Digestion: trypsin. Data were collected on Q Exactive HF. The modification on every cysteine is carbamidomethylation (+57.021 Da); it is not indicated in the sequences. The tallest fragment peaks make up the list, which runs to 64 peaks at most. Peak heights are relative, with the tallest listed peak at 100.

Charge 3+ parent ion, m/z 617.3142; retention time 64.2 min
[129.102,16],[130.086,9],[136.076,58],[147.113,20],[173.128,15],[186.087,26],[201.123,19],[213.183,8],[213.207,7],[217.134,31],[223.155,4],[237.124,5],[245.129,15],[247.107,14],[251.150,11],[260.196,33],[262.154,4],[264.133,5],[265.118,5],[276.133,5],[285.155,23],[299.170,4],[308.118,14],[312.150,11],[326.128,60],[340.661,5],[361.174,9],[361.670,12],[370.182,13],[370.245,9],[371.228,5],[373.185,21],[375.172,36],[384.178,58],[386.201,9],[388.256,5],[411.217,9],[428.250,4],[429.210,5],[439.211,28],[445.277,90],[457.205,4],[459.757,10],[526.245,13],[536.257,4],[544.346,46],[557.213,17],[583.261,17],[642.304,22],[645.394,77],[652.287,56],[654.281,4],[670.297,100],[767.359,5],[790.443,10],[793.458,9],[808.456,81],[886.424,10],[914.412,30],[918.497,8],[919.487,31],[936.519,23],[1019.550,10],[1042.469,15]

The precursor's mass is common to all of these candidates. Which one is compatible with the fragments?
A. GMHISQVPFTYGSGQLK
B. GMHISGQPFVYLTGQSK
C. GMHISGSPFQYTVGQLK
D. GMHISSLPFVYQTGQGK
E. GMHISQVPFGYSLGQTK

Which one? C, GMHISGSPFQYTVGQLK. Matching the b and y ions to the spectrum gives 7 for A, 5 for B, 17 for C, 4 for D and 4 for E.

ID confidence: 99%
Peak assignments: {"y1-H2O": 129.102, "y1-NH3": 130.086, "imm. Y": 136.076, "y1": 147.113, "int. IS-CO": 173.128, "int. GQ": 186.087, "int. IS": 201.123, "int. PF-CO": 217.134, "int. HI-CO": 223.155, "int. YT-CO": 237.124, "int. PF": 245.129, "int. YT-H2O": 247.107, "int. HI": 251.150, "y2": 260.196, "int. YT": 265.118, "int. FQ": 276.133, "int. VGQ": 285.155, "int. GQL": 299.170, "b3-H2O": 308.118, "b3": 326.128, "y3-H2O": 370.245, "y3-NH3": 371.228, "int. PFQ": 373.185, "b8-H2O++": 375.172, "b8++": 384.178, "int. TVGQ": 386.201, "y3": 388.256, "a4": 411.217, "y4-NH3": 428.250, "b4": 439.211, "y4": 445.277, "y8-H2O++": 459.757, "b5": 526.245, "y5": 544.346, "b6": 583.261, "a7": 642.304, "y6": 645.394, "b7-H2O": 652.287, "b7": 670.297, "b8": 767.359, "y7-H2O": 790.443, "y7": 808.456, "a9": 886.424, "b9": 914.412, "y8-H2O": 918.497, "y8-NH3": 919.487, "y8": 936.519, "b10": 1042.469}